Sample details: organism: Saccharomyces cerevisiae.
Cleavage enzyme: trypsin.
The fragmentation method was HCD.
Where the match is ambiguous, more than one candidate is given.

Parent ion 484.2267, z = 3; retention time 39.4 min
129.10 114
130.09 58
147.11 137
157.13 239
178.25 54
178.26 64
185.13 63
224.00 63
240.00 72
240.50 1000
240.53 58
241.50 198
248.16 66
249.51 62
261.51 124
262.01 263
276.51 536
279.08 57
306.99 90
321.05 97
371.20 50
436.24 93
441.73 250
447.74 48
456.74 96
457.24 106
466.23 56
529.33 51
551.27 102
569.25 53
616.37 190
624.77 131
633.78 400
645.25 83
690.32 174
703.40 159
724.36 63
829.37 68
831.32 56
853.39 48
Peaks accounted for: y11(2+) at 633.78, a2 at 157.13, y12(2+) at 690.32, y1 at 147.11, y11-18(2+) at 624.77, y1-18 at 129.10, y5 at 551.27, y4 at 436.24, b7 at 829.37, y2 at 248.16, b2 at 185.13, y1-17 at 130.09, y10(2+) at 569.25
Interpretation: ALERDEDADSTTK (confidence 0.99)
Elemental formula: C57H95N17O27 | Intensity explained: 30% | Bonds covered: 8 of 12 | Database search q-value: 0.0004 | Measured neutral mass: 1449.658 Da | Order not shown by the fragments: R4-D7, S10-T11